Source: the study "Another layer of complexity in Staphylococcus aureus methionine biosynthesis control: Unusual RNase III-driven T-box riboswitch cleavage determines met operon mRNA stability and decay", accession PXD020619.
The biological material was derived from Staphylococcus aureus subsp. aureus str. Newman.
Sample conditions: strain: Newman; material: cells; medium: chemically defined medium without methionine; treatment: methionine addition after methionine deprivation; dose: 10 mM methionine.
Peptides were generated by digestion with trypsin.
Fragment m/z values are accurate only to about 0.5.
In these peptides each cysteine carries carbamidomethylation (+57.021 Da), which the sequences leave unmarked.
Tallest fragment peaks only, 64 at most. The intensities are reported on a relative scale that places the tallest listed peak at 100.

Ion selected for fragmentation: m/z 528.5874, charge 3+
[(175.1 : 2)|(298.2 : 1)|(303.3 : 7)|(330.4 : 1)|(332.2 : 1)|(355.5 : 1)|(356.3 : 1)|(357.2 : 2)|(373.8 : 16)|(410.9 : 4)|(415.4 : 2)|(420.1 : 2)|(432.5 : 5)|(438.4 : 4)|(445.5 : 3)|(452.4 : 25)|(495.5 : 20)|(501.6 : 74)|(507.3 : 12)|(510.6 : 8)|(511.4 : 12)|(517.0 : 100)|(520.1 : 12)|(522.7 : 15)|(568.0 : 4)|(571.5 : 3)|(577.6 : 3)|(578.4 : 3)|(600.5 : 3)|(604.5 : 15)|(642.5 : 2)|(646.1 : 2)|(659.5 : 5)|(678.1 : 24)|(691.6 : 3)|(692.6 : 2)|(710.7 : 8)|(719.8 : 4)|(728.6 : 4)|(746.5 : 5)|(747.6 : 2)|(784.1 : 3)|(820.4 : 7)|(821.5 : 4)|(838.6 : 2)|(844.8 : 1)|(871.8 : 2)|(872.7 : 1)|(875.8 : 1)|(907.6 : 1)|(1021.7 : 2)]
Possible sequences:
#1 QTFM[+15.9949]ANESNIERK - almost certain
Chemical formula: C65H106N20O24S
Precursor mass error: -0.4 ppm
Bond coverage: 9 of 12
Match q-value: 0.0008
Protein match: Large ribosomal subunit protein uL13 (rplM, A6QJ60)
Species: Staphylococcus aureus
Assignments:
y11³⁺ 452.4
y11²⁺ 678.1
y8²⁺ 495.5
y6²⁺ 373.8
y10²⁺ 604.5
prec-H2O³⁺ 522.7
b4-NH3 507.3
b9²⁺ 520.1
b9-H2O²⁺ 511.4
y2 303.3
b7-H2O 820.4
y3 432.5
y6 746.5
y5 659.5
b7-H2O²⁺ 410.9
b7-H2O 13C 821.5
y7²⁺ 438.4
b10-H2O²⁺ 568.0
y5-NH3 642.5
y6 13C 747.6